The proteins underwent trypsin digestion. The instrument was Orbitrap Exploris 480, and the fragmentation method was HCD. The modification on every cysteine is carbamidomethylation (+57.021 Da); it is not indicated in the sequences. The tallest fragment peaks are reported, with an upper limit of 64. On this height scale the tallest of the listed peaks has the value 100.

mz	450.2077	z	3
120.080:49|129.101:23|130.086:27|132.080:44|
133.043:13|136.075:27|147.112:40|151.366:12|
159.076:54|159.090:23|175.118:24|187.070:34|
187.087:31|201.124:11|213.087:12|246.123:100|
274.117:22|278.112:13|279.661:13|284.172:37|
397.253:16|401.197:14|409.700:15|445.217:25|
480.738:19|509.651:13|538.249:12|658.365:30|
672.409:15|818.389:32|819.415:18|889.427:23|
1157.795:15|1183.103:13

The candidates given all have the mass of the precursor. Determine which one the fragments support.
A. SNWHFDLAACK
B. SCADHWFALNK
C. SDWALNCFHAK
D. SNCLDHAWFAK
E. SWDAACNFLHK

The answer is E. How many b and y ions match? 1 for A, 1 for B, 4 for C, 1 for D and 11 for E.

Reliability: 99%
Peak assignments: 147.112 [y1+], 284.172 [y2+], 397.253 [y3+], 658.365 [y5+], 818.389 [y6+], 409.700 [y6++], 889.427 [y7+], 445.217 [y7++], 480.738 [y8++], 538.249 [y9++], 274.117 [b2+], 129.101 [y1-H2O+], 130.086 [y1-NH3+], 246.123 [a2+], 159.076 [int(DA-CO)], 187.070 [int(DA)], 120.080 [immonium F], 133.043 [immonium C(cam)], 159.090 [immonium W]